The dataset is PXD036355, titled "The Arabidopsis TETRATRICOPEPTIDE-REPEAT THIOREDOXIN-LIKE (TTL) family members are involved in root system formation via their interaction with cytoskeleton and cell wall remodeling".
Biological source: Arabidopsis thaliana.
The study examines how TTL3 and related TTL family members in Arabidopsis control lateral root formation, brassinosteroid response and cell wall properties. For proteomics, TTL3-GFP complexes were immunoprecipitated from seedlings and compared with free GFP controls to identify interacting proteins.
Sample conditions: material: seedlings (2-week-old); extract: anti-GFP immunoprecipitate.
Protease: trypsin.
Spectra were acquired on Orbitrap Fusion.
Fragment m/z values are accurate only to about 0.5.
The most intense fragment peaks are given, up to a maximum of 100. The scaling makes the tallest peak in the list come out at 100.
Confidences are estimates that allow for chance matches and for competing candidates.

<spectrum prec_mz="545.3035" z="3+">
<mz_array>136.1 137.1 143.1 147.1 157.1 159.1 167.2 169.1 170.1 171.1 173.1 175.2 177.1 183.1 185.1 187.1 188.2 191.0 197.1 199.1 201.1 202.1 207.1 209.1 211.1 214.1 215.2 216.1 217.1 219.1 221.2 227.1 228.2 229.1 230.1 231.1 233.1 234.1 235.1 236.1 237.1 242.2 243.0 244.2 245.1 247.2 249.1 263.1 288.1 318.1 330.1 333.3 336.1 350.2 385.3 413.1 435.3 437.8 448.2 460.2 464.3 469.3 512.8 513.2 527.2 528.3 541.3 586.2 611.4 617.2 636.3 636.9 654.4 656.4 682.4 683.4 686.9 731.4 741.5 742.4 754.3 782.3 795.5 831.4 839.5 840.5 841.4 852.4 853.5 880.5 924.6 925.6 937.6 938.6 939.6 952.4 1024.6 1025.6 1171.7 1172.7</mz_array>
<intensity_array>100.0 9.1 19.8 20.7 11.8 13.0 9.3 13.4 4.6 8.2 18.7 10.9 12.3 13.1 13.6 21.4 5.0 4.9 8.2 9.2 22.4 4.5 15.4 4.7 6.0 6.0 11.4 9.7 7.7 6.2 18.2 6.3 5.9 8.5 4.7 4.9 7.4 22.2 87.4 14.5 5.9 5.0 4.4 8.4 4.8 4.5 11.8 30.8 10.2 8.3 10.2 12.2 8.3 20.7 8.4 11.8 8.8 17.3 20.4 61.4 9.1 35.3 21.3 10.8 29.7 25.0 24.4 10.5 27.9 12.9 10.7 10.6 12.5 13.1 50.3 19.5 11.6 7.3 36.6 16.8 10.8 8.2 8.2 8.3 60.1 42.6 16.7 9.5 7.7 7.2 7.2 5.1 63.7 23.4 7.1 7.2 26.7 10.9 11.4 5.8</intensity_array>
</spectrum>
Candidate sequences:
- VYVTFSPVSISH[+57.0215]IK [70%]
Precursor neutral mass: 1632.889 Da
Assignments: 147.1 -> y(1); 541.3 -> y(4); 654.4 -> y(5); 741.5 -> y(6); 937.6 -> y(8); 469.3 -> y(8)²⁺; 1024.6 -> y(9); 512.8 -> y(9)²⁺; 1171.7 -> y(10); 636.9 -> y(11)²⁺; 263.1 -> b(2); 242.2 -> y(2)-H2O; 235.1 -> a(2); 435.3 -> a(4); 136.1 -> imm. Y; 742.4 -> y(6) M+1; 938.6 -> y(8) M+1; 1025.6 -> y(9) M+1; 1172.7 -> y(10) M+1